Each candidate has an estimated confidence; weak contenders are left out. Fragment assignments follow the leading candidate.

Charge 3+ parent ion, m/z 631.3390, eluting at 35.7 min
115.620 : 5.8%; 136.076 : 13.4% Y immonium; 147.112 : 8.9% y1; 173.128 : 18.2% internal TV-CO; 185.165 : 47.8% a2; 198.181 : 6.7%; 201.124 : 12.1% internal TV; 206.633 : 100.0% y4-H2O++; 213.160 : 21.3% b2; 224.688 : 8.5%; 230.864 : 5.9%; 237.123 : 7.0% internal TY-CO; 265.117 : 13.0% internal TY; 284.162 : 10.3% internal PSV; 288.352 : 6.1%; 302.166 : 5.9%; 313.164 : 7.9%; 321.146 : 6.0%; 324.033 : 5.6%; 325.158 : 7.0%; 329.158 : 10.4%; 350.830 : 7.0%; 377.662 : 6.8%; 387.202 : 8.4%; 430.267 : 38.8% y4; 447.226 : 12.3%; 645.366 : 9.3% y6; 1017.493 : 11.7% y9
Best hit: VITVTYVVDEQNTPSVK
Probability: 0.90
Modifications: none; Molecular formula: C84H138N20O29; Bonds covered: 5 of 16; From protein: Dipeptide-binding protein (PF1408, Q8U121); Organism: Pyrococcus furiosus; Residues the ladder does not order: V1-I2, T3-V8, D9-Q11, N12-T13, P14-V16

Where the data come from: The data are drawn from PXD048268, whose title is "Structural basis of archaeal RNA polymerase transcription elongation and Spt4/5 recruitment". Organism of origin: Pyrococcus furiosus. Sample details: strain: HisOnly; material: His-tag affinity eluate from cell lysate; genotype: plasmid expressing 6xHis-tag only; treatment: pulldown bait: His-tag only (control); time: 12 hours growth; medium: half-strength SME with yeast extract, peptone, pyruvate; setting: 95 °C, anaerobic. The digest was prepared with trypsin. Instrument of acquisition: Q Exactive HF.